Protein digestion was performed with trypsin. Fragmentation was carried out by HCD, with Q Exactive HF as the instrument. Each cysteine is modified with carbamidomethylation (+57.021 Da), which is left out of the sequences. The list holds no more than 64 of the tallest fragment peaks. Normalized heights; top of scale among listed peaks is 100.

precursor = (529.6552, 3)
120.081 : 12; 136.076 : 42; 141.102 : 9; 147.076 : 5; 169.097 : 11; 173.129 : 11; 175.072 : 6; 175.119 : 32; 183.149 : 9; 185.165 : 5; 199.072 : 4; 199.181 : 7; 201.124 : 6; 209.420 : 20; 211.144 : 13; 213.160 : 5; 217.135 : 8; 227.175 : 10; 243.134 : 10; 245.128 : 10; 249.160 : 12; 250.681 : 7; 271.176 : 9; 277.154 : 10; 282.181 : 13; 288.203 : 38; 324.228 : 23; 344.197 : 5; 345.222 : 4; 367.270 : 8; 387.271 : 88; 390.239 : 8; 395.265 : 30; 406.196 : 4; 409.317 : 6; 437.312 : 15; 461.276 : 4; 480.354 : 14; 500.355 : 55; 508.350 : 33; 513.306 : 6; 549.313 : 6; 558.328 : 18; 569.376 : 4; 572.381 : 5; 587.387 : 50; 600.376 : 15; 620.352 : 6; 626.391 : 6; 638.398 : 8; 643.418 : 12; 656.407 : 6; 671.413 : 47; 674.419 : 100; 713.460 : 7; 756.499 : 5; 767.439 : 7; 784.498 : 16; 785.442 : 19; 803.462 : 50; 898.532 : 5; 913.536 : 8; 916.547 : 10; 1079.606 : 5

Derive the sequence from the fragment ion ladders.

The neutral mass is 1585.944 Da for the 3+ precursor at m/z 529.6552.

The y ladder begins at 19.018 (water plus a proton) and is read from the C-terminus:
y1 175.119: +156.101 = R
y2 288.203: +113.084 = L/I
y3 387.271: +99.068 = V
y4 500.355: +113.084 = L/I
y5 587.387: +87.032 = S
y6 674.419: +87.032 = S
y7 803.462: +129.043 = E
y8 916.547: +113.085 = L/I
y9 1079.606: +163.059 = Y
What remains between the final y ion and the whole peptide (MH+)? 507.35 = a stretch of undetermined residues

b-ion ladder, read starting at the N-terminus, from a single proton (1.007):
b2 169.097: +168.090 = tentatively A + P, order unknown
b3 282.181: +113.084 = L/I
b4 395.265: +113.084 = L/I
b5 508.350: +113.085 = L/I
b6 671.413: +163.063 = Y
b7 784.498: +113.085 = L/I
b8 913.536: +129.038 = E

The steps fix [gap 168.090]LLLYLESSLVLR, where a mass stands for residues that they leave open. Mass does not tell L from I, so L stands for either.

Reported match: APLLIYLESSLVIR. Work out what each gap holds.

- AP: calculated 168.090, observed 168.090
The peptide's calculated mass is 1585.944 Da.

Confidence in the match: 99%
Labelled peaks: 136.08 imm Y | 141.10 a2 | 147.08 internal SS-CO | 169.10 b2 | 173.13 internal SL-CO | 175.07 internal SS | 175.12 y1 | 183.15 internal PL-CO | 185.17 internal LV-CO | 199.18 internal LL-CO | 201.12 internal SL | 211.14 internal PL | 213.16 internal LV | 227.18 internal LL | 243.13 internal LE | 249.16 internal IY-CO | 250.68 y4++ | 271.18 y2-NH3 | 277.15 internal IY | 282.18 b3 | 288.20 y2 | 324.23 internal PLL | 367.27 a4 | 387.27 y3 | 390.24 internal LIY | 395.27 b4 | 406.20 internal YLE | 437.31 internal PLLI | 480.35 a5 | 500.36 y4 | 508.35 b5 | 569.38 y5-H2O | 587.39 y5 | 600.38 internal PLLIY | 643.42 a6 | 656.41 y6-H2O | 671.41 b6 | 674.42 y6 | 713.46 internal PLLIYL | 756.50 a7 | 784.50 b7 | 803.46 y7 | 898.53 y8-H2O | 913.54 b8 | 916.55 y8 | 1079.61 y9